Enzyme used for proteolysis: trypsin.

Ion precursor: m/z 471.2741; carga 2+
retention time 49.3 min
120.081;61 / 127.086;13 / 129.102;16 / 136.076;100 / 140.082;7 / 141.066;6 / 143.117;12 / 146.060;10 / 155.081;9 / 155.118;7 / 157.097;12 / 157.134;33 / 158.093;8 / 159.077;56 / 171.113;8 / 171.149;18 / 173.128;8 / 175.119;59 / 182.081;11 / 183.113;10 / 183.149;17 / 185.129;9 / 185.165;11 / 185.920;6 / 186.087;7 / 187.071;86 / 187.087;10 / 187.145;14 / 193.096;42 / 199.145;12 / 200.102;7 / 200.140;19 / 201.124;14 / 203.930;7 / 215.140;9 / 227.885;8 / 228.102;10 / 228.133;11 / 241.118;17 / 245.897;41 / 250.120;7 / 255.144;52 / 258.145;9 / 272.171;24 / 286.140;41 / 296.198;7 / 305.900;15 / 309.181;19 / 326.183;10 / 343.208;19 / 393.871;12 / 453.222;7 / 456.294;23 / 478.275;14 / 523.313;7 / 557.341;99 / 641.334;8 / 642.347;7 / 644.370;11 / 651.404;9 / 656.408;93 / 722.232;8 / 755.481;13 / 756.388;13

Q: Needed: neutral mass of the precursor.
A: 940.534 Da [(m/z − 1.00728) × 2].

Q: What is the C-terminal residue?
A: Arginine [R].

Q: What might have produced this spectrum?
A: DAVVTLAPR (near certain)

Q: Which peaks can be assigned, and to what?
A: {"y(5)": 557.341, "y(6)": 656.408, "b(2)": 187.071, "y(1)": 175.119, "a(2)": 159.077, "y(2)-NH3": 255.144, "b(3)": 286.140, "internal-LA-CO": 157.134, "y(2)": 272.171, "y(4)": 456.294, "y(3)": 343.208, "internal-VV-CO": 171.149, "internal-TL-CO": 187.145, "internal-VT": 201.124, "y(7)": 755.481, "internal-VV": 199.145, "internal-AV-CO": 143.117, "internal-VT-H2O": 183.113, "y(3)-NH3": 326.183, "a(3)": 258.145, "internal-TL": 215.140, "internal-LA": 185.129, "internal-VT-CO": 173.128, "y(1)-NH3": 158.093, "internal-AV": 171.113}

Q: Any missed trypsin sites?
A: Zero.

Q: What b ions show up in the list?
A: b2 and b3.

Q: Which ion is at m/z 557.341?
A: m/z 557.341 is assigned as y(5), that is, the last 5 residues (TLAPR), charge 1+.